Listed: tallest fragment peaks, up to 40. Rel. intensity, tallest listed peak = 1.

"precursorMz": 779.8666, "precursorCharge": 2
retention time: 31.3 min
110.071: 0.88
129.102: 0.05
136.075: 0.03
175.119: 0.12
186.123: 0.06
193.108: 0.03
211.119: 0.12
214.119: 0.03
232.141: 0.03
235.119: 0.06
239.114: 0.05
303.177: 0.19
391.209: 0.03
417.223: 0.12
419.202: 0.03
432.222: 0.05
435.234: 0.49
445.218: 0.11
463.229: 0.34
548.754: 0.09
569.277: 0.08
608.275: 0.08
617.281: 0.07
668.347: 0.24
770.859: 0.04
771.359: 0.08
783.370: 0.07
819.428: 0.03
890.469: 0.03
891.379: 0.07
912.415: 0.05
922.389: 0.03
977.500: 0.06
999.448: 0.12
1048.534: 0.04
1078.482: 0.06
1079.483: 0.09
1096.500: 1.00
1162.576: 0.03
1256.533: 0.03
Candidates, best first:
- [Gln->pyro-Glu]-QLTHPSEDVHEQR: 99%
Theoretical neutral mass: 1557.7172 Da
Cleavages seen: 10 of 12
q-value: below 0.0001
Assignments: y(1) (175.119), y(2) (303.177), y(3) (432.222), y(4) (569.277), y(5) (668.347), y(6) (783.370), y(7) (912.415), y(8) (999.448), y(9) (1096.500), y(9)^2 (548.754), y(10)^2 (617.281), b(4) (463.229), b(8) (891.379), y(9)-H2O (1078.482), y(10)-H2O^2 (608.275), b(4)-H2O (445.218), a(4) (435.234), p-H2O^2 (770.859), internal-TH-CO (211.119), internal-HP (235.119), internal-TH (239.114), imm. H (110.071), p-H2O^2 isotope (771.359)

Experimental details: Taxonomy: Drosophila melanogaster. Proteins were cut into peptides with trypsin. The fragmentation method was HCD, and the measurements were made on Q Exactive.